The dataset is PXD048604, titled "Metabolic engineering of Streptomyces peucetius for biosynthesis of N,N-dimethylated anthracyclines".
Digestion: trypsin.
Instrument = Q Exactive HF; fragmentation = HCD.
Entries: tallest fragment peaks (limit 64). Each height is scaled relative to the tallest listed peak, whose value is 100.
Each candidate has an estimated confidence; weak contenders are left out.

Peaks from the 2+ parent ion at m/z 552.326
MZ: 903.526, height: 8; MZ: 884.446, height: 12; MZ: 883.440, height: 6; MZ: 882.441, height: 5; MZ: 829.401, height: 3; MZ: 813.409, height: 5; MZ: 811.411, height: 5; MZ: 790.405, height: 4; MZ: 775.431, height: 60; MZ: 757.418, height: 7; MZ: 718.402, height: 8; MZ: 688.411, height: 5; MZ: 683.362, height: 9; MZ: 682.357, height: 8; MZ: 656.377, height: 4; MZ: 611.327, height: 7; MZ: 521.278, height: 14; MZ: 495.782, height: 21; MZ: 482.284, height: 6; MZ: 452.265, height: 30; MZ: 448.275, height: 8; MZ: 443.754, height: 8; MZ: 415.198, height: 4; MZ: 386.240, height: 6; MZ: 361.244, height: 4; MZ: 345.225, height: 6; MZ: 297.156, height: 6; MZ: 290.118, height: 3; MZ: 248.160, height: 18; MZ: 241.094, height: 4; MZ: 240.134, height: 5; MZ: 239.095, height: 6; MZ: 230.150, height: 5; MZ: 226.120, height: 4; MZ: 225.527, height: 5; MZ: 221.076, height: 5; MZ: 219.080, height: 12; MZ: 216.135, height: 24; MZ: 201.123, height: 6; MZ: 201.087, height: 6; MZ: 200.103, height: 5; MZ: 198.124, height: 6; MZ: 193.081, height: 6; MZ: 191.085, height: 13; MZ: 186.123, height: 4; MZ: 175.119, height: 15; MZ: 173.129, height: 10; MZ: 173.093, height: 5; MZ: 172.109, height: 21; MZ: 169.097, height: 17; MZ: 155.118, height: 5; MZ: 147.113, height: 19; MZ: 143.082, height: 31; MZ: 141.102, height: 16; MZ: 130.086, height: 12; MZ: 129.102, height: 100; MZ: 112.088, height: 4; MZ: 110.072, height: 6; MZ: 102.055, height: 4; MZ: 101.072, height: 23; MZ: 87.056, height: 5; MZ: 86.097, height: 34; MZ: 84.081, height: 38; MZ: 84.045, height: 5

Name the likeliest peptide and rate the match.
LSKGGNVSLTK [very high]

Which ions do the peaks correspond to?
| m/z | ion |
|---|---|
| 147.113 | y1 |
| 248.160 | y2 |
| 361.244 | y3 |
| 448.275 | y4 |
| 718.402 | y7 |
| 775.431 | y8 |
| 903.526 | y9 |
| 452.265 | y9++ |
| 495.782 | y10++ |
| 201.123 | b2 |
| 386.240 | b4 |
| 656.377 | b7 |
| 129.102 | y1-H2O |
| 130.086 | y1-NH3 |
| 230.150 | y2-H2O |
| 757.418 | y8-H2O |
| 443.754 | y9-NH3++ |
| 173.129 | a2 |
| 84.081 | immonium K-NH3 |
| 86.097 | immonium L/I |
| 87.056 | immonium N |

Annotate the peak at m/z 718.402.
m/z 718.402 represents y7, namely the last 7 residues (GNVSLTK), charge 1+.

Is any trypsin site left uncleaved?
1: after K3.

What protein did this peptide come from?
TerD family protein (OGH68_16525, A0ABY6IAE5), residues 5 to 15 (shared; other genes: 1).

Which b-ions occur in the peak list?
b2, b4 and b7.